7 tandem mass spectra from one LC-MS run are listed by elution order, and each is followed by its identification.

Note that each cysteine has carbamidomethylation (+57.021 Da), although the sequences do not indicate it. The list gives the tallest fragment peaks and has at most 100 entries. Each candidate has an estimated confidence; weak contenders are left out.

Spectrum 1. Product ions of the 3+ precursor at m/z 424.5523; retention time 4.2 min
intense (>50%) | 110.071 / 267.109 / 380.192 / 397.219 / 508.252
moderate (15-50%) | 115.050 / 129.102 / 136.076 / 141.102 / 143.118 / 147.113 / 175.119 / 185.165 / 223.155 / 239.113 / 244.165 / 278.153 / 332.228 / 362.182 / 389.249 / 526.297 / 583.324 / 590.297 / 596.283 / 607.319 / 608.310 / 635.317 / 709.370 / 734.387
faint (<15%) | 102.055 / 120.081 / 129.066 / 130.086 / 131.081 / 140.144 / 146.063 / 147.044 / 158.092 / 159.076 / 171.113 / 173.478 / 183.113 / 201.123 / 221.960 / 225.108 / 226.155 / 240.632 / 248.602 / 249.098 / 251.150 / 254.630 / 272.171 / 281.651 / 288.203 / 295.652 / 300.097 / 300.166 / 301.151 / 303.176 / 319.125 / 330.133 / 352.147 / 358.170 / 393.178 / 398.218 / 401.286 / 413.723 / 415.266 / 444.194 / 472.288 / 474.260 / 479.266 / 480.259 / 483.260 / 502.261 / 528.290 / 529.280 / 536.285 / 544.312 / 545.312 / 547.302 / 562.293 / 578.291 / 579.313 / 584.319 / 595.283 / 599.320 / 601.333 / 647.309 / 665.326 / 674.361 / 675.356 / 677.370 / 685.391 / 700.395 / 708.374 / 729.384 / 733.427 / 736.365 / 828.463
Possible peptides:
1) HELQVEM[Oxidation]K[GG]K: confident
Fragment annotation: 110.071 [imm H]; 508.252 [b4]; 267.109 [b2]; 380.192 [b3]; 129.102 [y1-H2O]; 362.182 [b3-H2O]; 590.297 [b5-NH3]; 147.113 [y1]; 389.249 [y2]; 239.113 [a2]; 607.319 [b5]; 130.086 [y1-NH3]; 536.285 [y3]; 295.652 [b5-NH3++]; 249.098 [b2-H2O]; 601.333 [y4-CH4SO]; 665.326 [y4]; 102.055 [imm E]; 472.288 [y3-CH4SO]; 480.259 [a4]; 828.463 [y6-CH4SO]; 700.395 [y5-CH4SO]; 736.365 [b6]; 254.630 [b4++]

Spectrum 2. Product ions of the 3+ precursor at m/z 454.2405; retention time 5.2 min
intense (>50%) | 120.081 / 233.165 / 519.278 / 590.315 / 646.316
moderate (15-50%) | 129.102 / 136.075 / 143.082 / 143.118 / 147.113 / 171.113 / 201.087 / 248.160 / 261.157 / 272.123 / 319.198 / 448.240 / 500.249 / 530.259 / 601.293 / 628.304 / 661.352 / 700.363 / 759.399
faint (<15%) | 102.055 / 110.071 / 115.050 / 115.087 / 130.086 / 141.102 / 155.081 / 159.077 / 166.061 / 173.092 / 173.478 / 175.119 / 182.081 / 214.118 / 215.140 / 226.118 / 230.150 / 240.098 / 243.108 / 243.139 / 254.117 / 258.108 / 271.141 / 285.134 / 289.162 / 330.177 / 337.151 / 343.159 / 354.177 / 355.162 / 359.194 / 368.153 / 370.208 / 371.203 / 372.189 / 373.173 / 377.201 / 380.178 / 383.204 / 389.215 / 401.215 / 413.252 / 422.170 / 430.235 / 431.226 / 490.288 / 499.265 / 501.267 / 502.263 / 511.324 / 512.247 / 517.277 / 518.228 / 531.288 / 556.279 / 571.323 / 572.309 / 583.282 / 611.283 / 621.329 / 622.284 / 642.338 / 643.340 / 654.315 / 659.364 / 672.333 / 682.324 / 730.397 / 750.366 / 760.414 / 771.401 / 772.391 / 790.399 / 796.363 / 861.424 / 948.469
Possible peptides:
1) AVK[GG]SAEAAAEATK: confident
Fragment annotation: 519.278 [y5]; 590.315 [y6]; 661.352 [y7]; 143.118 [a2]; 129.102 [y1-H2O]; 248.160 [y2]; 319.198 [y3]; 448.240 [y4]; 147.113 [y1]; 530.259 [int. K[GG]SAE]; 272.123 [int. AEA]; 700.363 [b6]; 171.113 [b2]; 401.215 [int. K[GG]SA]; 130.086 [y1-NH3]; 430.235 [y4-H2O]; 771.401 [b7]; 790.399 [y8]; 772.391 [y8-H2O]; 948.469 [y10]; 102.055 [imm E]; 571.323 [b5]; 230.150 [y2-H2O]; 861.424 [y9]; 343.159 [int. AEAA]; 413.252 [b3]; 643.340 [y7-H2O]; 501.267 [y5-H2O]; 572.309 [y6-H2O]; 373.173 [int. AEAT]; 214.118 [int. AAA]; 377.201 [b7-H2O++]; 383.204 [int. K[GG]SA-H2O]
Likely also present: FLEQQNK (2+), giving 261.157 [y2]; 389.215 [y3]; 517.277 [y4]; 646.316 [b5]; 759.399 [y6]

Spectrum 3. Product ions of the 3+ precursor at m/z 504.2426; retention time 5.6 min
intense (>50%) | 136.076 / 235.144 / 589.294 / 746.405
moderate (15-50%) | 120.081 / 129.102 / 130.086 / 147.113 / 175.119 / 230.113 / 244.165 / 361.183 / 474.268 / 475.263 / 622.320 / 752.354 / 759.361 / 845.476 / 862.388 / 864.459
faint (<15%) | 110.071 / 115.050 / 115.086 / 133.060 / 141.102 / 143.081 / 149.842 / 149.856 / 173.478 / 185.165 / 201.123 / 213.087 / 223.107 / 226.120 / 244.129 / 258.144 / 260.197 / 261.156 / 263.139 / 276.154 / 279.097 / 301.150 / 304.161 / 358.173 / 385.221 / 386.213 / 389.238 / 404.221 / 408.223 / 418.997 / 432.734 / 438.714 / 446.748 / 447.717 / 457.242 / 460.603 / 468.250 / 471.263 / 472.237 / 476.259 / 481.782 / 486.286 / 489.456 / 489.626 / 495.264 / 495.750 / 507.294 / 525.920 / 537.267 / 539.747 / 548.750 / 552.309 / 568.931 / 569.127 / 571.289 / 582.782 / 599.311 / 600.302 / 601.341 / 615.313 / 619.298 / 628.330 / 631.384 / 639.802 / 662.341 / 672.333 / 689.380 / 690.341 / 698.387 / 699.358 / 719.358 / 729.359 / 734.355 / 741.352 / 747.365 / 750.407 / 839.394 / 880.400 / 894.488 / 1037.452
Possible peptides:
1) KK[GG]DEGSYDLGER: probable
2) K[GG]KDEGSYDLGER: unlikely
Too few site-determining ions to place the modification firmly.
Fragment annotation (first sequence): 136.076 [imm Y]; 589.294 [y5]; 474.268 [y4]; 361.183 [y3]; 752.354 [y6]; 759.361 [b6]; 175.119 [y1]; 741.352 [b6-H2O]; 672.333 [b5]; 1037.452 [b8]; 457.242 [y4-NH3]; 571.289 [y5-H2O]; 839.394 [y7]; 615.313 [b4]; 304.161 [y2]

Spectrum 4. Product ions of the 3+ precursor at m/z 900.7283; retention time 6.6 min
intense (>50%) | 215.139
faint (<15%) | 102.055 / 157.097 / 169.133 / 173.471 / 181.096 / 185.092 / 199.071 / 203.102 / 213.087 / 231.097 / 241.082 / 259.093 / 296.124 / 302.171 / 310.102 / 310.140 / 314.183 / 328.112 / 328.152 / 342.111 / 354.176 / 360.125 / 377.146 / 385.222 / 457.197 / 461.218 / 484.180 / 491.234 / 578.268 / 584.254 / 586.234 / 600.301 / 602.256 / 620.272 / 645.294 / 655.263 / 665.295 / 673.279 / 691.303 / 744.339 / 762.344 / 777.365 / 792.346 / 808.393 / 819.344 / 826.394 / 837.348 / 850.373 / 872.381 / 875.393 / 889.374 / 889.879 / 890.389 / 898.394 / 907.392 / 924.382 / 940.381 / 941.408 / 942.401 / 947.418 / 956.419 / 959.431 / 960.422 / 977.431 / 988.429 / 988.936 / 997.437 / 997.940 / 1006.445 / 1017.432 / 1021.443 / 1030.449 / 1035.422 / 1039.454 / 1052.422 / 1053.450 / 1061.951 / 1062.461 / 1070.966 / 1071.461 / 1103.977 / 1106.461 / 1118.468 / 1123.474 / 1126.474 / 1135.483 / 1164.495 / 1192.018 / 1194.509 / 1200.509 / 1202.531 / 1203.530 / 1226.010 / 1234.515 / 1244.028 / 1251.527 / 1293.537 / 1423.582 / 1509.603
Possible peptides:
1) ETM[Oxidation]K[GG]AAQSPQQHSSGDPTEEESPV: confident
Fragment annotation: 215.139 [y2]; 302.171 [y3]; 907.392 [b16++]; 185.092 [int. SP]; 898.394 [b16-H2O++]; 997.940 [b18-NH3++]; 259.093 [int. EE]; 102.055 [a1]; 1071.461 [b19++ 13C]; 157.097 [int. SP-CO]; 586.234 [int. PTEEE]; 997.437 [b18-H2O++]; 241.082 [int. EE-H2O]; 890.389 [b7]; 1062.461 [b19-NH3++]; 602.256 [b4-H2O]; 977.431 [b8]; 1070.966 [b19++]; 691.303 [b5]; 1006.445 [b18++]; 665.295 [int. PQQHSS]; 872.381 [b7-H2O]; 328.152 [int. PTE]; 744.339 [b6-H2O]; 959.431 [b8-H2O]; 385.222 [int. K[GG]AA]; 310.140 [int. PTE-H2O]; 360.125 [b3-H2O]; 231.097 [b2]; 1135.483 [b20++]; 578.268 [int. PQQHS]; 491.234 [int. PQQH]; 1234.515 [b22-H2O++]; 461.218 [int. M[Oxidation]K[GG]A]; 960.422 [b8-NH3]; 314.183 [int. K[GG]A]; 1061.951 [b19-H2O++]; 1203.530 [b10 13C]; 354.176 [int. PQQ]; 1126.474 [b20-H2O++]; 762.344 [b6]; 620.272 [b4]; 1202.531 [b10]; 213.087 [b2-H2O]; 203.102 [a2]; 947.418 [b17-NH3++]

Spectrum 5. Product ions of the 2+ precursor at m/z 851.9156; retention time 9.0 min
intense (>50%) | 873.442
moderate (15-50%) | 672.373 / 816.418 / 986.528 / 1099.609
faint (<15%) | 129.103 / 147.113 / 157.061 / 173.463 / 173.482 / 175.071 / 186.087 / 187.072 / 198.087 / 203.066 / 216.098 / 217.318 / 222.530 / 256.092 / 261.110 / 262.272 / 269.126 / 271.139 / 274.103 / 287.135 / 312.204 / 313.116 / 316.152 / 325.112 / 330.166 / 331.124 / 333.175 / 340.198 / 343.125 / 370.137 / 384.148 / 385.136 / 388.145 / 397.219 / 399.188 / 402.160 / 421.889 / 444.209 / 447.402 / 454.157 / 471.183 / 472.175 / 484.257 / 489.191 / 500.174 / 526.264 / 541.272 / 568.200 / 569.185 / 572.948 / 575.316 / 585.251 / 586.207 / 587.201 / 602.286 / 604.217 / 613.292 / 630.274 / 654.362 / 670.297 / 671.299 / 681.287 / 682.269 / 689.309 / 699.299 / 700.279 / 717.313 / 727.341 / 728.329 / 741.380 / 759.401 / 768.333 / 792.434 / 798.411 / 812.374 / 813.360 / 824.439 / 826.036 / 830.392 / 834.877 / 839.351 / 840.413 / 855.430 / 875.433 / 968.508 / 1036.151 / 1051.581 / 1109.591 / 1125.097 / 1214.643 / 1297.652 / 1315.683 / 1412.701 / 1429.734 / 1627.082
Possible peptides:
1) SDANTDLIGGSPK[GG]GEK: confident
Fragment annotation: 873.442 [y8]; 986.528 [y9]; 672.373 [y5]; 816.418 [y7]; 1099.609 [y10]; 1214.643 [y11]; 700.279 [b7-NH3]; 759.401 [y6]; 604.217 [b6]; 203.066 [b2]; 1315.683 [y12]; 216.098 [int. NT]; 274.103 [b3]; 855.430 [y8-H2O]; 526.264 [int. PK[GG]GE]; 717.313 [b7]; 586.207 [b6-H2O]; 333.175 [y3]; 587.201 [b6-NH3]; 402.160 [int. DANT]; 699.299 [b7-H2O]; 388.145 [b4]; 340.198 [int. PK[GG]]; 654.362 [y5-H2O]; 471.183 [b5-H2O]; 186.087 [int. AN]; 331.124 [int. NTD]; 489.191 [b5]; 968.508 [y9-H2O]; 444.209 [int. NTDL]; 472.175 [b5-NH3]; 813.360 [b8-NH3]; 575.316 [y4]; 330.166 [int. TDL]; 689.309 [a7]; 287.135 [int. ANT]; 175.071 [a2]; 1429.734 [y13]; 1297.652 [y12-H2O]; 370.137 [b4-H2O]; 198.087 [int. NT-H2O]; 741.380 [y6-H2O]; 313.116 [int. NTD-H2O]; 147.113 [y1]; 830.392 [b8]; 269.126 [int. ANT-H2O]; 397.219 [int. PK[GG]G]; 812.374 [b8-H2O]; 316.152 [y3-NH3]; 256.092 [b3-H2O]; 1412.701 [y13-NH3]; 798.411 [y7-H2O]; 129.103 [y1-H2O]; 187.072 [int. DA]; 312.204 [int. PK[GG]-CO]

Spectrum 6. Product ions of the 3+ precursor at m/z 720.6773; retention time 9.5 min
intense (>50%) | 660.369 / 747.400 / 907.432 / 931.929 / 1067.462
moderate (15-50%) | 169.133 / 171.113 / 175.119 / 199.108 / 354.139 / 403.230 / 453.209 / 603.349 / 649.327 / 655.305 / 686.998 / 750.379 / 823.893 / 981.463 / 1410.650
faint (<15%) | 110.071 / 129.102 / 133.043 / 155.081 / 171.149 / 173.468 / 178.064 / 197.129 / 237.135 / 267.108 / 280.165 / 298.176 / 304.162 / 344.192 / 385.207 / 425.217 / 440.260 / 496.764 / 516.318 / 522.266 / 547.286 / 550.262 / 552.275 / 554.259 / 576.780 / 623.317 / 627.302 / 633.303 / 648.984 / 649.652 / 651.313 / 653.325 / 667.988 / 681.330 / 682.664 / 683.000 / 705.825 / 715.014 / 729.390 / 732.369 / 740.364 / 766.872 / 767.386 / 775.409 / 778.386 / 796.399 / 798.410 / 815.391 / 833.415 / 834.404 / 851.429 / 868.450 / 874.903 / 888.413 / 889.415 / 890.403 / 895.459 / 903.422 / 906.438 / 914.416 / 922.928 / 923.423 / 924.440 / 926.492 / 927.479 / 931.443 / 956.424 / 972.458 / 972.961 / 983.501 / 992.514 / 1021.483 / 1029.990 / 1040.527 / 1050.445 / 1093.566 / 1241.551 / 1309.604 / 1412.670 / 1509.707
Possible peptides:
1) TPVSEHVTK[GG]CCSGSLVER: confident
Fragment annotation: 747.400 [y7]; 1067.462 [y9]; 907.432 [y8]; 660.369 [y6]; 931.929 [y15++]; 981.463 [y16++]; 171.113 [a2]; 1410.650 [y11]; 199.108 [b2]; 823.893 [y13++]; 750.379 [b7]; 169.133 [int. PV-CO]; 175.119 [y1]; 649.327 [int. PVSEHV]; 603.349 [y5]; 686.998 [y17+++]; 453.209 [int. VSEH]; 403.230 [y3]; 655.305 [y10++]; 354.139 [int. SEH]; 1309.604 [y10]; 298.176 [b3]; 651.313 [b6]; 304.162 [y2]; 550.262 [int. PVSEH]; 851.429 [b8]; 1029.990 [y17++]; 1021.483 [y17-NH3++]; 516.318 [y4]; 833.415 [b8-H2O]; 972.961 [y16-H2O++ 13C]; 197.129 [int. PV]; 732.369 [b7-H2O]; 633.303 [b6-H2O]; 705.825 [y11++]; 133.043 [imm C(cam)]; 110.071 [imm H]; 923.423 [y15-NH3++]; 889.415 [y8-H2O]; 237.135 [int. HV]; 1509.707 [y12]; 890.403 [y8-NH3]; 623.317 [a6]; 1093.566 [b9]; 922.928 [y15-H2O++]; 972.458 [y16-H2O++]; 888.413 [y14++]; 729.390 [y7-H2O]; 267.108 [int. EH]; 627.302 [b10++]; 547.286 [b9++]; 280.165 [b3-H2O]; 1050.445 [y9-NH3]; 344.192 [int. TK[GG]]; 385.207 [b4]
Likely also present: GGGGGGGGGPGGFQPAPR (2+), giving 440.260 [y4]; 926.492 [y9]; 983.501 [y10]; 1040.527 [y11]

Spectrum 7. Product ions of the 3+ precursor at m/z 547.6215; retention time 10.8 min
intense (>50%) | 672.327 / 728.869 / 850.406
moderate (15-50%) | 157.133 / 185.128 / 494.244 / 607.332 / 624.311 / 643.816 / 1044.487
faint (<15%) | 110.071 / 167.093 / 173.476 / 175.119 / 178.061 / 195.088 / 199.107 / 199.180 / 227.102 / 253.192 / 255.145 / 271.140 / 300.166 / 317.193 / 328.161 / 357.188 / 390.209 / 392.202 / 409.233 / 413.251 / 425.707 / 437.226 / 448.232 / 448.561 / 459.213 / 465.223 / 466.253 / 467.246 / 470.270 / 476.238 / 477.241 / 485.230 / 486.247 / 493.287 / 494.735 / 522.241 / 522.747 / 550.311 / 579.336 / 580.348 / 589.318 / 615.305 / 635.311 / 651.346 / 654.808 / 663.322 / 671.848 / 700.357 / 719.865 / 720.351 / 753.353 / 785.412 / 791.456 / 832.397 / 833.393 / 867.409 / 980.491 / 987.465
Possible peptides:
1) ALIGK[GG]GHPEFSTNR: confident
Fragment annotation: 850.406 [y7]; 672.327 [y11++]; 728.869 [y12++]; 157.133 [a2]; 185.128 [b2]; 643.816 [y10++]; 494.244 [int. GK[GG]GH]; 1044.487 [y9]; 624.311 [y5]; 753.353 [y6]; 425.707 [y7++]; 987.465 [y8]; 477.241 [y4]; 195.088 [int. GH]; 720.351 [y12-NH3++]; 522.747 [y9++]; 413.251 [int. IGK[GG]]; 486.247 [y12+++]; 175.119 [y1]; 437.226 [int. K[GG]GH]; 719.865 [y12-H2O++]; 300.166 [int. GK[GG]]; 663.322 [y11-H2O++]; 785.412 [y13++]; 227.102 [int. PE]; 485.230 [y8-H2O++]; 832.397 [y7-H2O]; 390.209 [y3]; 110.071 [imm H]; 470.270 [int. IGK[GG]G]; 167.093 [int. GH-CO]; 580.348 [b5-NH3]; 199.107 [int. PE-CO]; 357.188 [int. GK[GG]G]; 791.456 [b7]

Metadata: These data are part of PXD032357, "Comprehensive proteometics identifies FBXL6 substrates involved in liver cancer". Species of origin: Mus musculus. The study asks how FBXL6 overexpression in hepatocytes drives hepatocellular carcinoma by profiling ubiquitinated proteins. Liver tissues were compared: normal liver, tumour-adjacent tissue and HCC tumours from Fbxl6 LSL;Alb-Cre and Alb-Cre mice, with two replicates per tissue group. Tissue ground in liquid nitrogen, lysed in 8 M urea with protease inhibitors and sonicated; proteins digested and ubiquitinated peptides enriched for label-free quantitative ubiquitomics on an Orbitrap Fusion. Experimental condition: material: liver tissue; health: hepatocellular carcinoma. Protease for the digest: trypsin. Spectra were acquired by HCD fragmentation; the instrument was Orbitrap Fusion.